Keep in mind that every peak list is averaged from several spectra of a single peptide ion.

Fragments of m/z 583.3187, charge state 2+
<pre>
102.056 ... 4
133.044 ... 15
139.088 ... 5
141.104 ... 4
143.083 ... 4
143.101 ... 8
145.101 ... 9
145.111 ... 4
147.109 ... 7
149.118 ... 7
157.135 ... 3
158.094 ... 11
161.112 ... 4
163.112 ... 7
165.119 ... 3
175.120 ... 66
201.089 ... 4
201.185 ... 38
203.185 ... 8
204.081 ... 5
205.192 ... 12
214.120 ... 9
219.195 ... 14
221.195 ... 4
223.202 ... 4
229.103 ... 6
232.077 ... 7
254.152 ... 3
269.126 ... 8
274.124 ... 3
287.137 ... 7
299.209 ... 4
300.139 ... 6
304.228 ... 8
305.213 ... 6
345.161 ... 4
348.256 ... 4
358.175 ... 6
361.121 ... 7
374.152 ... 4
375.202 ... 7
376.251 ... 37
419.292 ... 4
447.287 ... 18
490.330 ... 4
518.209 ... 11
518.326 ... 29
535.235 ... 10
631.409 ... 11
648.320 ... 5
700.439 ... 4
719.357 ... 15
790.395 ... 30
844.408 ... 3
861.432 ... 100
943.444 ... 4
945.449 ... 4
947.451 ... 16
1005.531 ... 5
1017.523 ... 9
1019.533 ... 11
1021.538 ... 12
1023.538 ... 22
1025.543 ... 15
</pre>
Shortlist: {"[iTRAQ8plex]-AAAIC[Carbamidomethyl]AER": "99%"}
Modifications: an iTRAQ 8-plex tag on the N-terminus and carbamidomethylation on C5 | Elemental formula: C41[13C]7H84N15[15N]O15S | Calculated mass: 1164.6228 Da | Matched intensity: 43% | Order not fixed by the main ion series: A6-E7
Ions assigned:
<pre>
102.056 ... 4 (E immonium)
133.044 ... 15 (C(cam) immonium)
139.088 ... 5 (n/a)
141.104 ... 4 (n/a)
143.083 ... 4 (n/a)
143.101 ... 8 (n/a)
145.101 ... 9 (n/a)
145.111 ... 4 (n/a)
147.109 ... 7 (n/a)
149.118 ... 7 (n/a)
157.135 ... 3 (n/a)
158.094 ... 11 (y1-NH3)
161.112 ... 4 (n/a)
163.112 ... 7 (n/a)
165.119 ... 3 (n/a)
175.120 ... 66 (y1)
201.089 ... 4 (n/a)
201.185 ... 38 (n/a)
203.185 ... 8 (n/a)
204.081 ... 5 (n/a)
205.192 ... 12 (n/a)
214.120 ... 9 (n/a)
219.195 ... 14 (n/a)
221.195 ... 4 (n/a)
223.202 ... 4 (n/a)
229.103 ... 6 (n/a)
232.077 ... 7 (n/a)
254.152 ... 3 (n/a)
269.126 ... 8 (n/a)
274.124 ... 3 (n/a)
287.137 ... 7 (y2-NH3)
299.209 ... 4 (n/a)
300.139 ... 6 (n/a)
304.228 ... 8 (n/a)
305.213 ... 6 (cleaved tag)
345.161 ... 4 (internal AIC[Carbamidomethyl])
348.256 ... 4 (a1)
358.175 ... 6 (y3-NH3)
361.121 ... 7 (internal C[Carbamidomethyl]AE)
374.152 ... 4 (n/a)
375.202 ... 7 (y3)
376.251 ... 37 (b1)
419.292 ... 4 (a2)
447.287 ... 18 (b2)
490.330 ... 4 (a3)
518.209 ... 11 (y4-NH3)
518.326 ... 29 (b3)
535.235 ... 10 (y4)
631.409 ... 11 (b4)
648.320 ... 5 (y5)
700.439 ... 4 (n/a)
719.357 ... 15 (y6)
790.395 ... 30 (y7)
844.408 ... 3 (n/a)
861.432 ... 100 (n/a)
943.444 ... 4 (n/a)
945.449 ... 4 (n/a)
947.451 ... 16 (n/a)
1005.531 ... 5 (n/a)
1017.523 ... 9 (n/a)
1019.533 ... 11 (n/a)
1021.538 ... 12 (n/a)
1023.538 ... 22 (n/a)
1025.543 ... 15 (n/a)
</pre>

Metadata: The material is from Escherichia coli. Fragmented using HCD.